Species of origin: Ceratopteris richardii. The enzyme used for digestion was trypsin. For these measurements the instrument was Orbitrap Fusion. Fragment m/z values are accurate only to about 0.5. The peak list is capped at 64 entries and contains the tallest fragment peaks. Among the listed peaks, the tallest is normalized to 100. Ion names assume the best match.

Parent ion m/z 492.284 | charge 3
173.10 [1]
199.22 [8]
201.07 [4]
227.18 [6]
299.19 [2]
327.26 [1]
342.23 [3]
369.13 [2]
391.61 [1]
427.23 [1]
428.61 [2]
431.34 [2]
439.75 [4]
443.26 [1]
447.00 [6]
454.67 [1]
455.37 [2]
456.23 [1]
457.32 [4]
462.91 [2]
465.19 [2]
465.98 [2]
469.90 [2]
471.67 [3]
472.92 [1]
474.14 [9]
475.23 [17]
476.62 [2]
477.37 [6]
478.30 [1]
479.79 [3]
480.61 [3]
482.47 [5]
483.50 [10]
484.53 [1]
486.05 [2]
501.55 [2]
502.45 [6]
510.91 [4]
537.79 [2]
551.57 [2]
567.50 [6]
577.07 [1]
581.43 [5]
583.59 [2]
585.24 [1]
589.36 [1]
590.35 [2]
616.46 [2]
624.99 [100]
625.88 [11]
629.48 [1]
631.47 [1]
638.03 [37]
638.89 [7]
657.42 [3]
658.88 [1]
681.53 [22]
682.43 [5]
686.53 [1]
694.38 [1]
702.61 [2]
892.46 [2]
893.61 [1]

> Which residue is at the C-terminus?
R, that is, arginine.

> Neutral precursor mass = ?
In daltons, 1473.830, from (m/z − 1.00728) × 3.

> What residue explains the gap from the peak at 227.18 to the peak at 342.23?
The spacing comes out at 115.05. That corresponds to aspartate (D), residue mass 115.03.

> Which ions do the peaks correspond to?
{"447.00": "y7++", "510.91": "y8++", "567.50": "y9++", "624.99": "y10++", "681.53": "y11++", "227.18": "b2", "342.23": "b3", "199.22": "a2"}

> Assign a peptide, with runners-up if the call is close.
ILDIQPIELHQR
ID confidence: 99%

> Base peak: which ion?
You are looking at y10++ at m/z 624.99, which corresponds to the last 10 residues (DIQPIELHQR), charge 2+.

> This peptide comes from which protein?
fructose-bisphosphatase (KP509_15G024400, A0A8T2T5I1), residues 367 to 378.

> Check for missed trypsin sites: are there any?
No site was missed.

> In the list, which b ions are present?
b2 and b3.